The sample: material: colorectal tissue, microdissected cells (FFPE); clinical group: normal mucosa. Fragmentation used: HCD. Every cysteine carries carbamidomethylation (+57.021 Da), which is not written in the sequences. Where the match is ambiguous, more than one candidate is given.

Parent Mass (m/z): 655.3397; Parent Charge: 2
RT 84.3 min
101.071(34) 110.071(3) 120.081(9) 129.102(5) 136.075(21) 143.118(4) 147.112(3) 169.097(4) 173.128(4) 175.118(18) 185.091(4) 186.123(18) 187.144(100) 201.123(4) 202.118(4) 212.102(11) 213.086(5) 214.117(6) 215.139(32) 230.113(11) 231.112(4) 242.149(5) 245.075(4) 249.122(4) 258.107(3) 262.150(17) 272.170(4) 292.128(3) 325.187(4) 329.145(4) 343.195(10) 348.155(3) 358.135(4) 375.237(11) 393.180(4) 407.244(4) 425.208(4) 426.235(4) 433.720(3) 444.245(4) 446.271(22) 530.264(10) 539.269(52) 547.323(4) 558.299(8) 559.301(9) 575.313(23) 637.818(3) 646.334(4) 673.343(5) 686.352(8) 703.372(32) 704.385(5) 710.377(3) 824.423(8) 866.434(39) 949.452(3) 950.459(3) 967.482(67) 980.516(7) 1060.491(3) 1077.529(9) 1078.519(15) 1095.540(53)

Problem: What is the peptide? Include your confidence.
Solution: TLQTYQEALSR
Match confidence: 99%

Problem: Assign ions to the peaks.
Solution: 101.071 [Q immonium], 136.075 [Y immonium], 173.128 [LS-CO internal], 175.118 [y(1)], 187.144 [a(2)], 201.123 [LS internal], 202.118 [QT-CO internal], 212.102 [QT-H2O internal], 215.139 [b(2)], 230.113 [QT internal], 242.149 [LQ internal], 258.107 [QE internal], 262.150 [y(2)], 292.128 [YQ internal], 325.187 [b(3)-H2O], 329.145 [QEA internal], 343.195 [b(3)], 375.237 [y(3)], 425.208 [y(7)-NH3²⁺], 426.235 [b(4)-H2O], 433.720 [y(7)²⁺], 444.245 [b(4)], 446.271 [y(4)], 539.269 [y(9)-H2O²⁺], 575.313 [y(5)], 646.334 [p-H2O²⁺], 703.372 [y(6)], 866.434 [y(7)], 950.459 [y(8)-NH3], 967.482 [y(8)], 1077.529 [y(9)-H2O], 1078.519 [y(9)-NH3], 1095.540 [y(9)]

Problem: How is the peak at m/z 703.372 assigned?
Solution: For m/z 703.372, the assignment is y(6): the last 6 residues (QEALSR), charge 1+.